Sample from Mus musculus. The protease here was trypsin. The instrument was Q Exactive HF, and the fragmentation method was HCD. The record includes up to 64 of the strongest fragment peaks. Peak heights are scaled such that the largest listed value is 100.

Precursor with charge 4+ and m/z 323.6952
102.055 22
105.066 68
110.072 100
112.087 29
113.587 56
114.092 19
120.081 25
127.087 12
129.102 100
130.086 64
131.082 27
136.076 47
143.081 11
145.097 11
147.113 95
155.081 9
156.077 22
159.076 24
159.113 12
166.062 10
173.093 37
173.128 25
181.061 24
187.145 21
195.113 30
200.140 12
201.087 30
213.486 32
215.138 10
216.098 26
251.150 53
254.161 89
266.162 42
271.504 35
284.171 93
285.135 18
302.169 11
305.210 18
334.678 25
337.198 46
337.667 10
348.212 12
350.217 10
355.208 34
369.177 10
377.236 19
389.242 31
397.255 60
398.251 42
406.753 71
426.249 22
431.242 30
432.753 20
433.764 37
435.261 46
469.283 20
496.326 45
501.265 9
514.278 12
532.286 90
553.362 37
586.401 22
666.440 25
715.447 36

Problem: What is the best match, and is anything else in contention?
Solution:
1. RPTAAELLRHK	98%

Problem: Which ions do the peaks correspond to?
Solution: 102.055 (imm(E)), 110.072 (imm(H)), 112.087 (imm(R-NH3)), 129.102 (y1-H2O), 130.086 (y1-NH3), 147.113 (y1), 254.161 (b2), 266.162 (y2-H2O), 284.171 (y2), 337.198 (b3-H2O), 355.208 (b3), 389.242 (y6-H2O(2+)), 398.251 (y6(2+)), 426.249 (b4), 433.764 (y7(2+)), 469.283 (y8(2+)), 553.362 (y4), 666.440 (y5)

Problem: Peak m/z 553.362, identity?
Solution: m/z 553.362 is assigned as y4, that is, the last 4 residues (LRHK), charge 1+.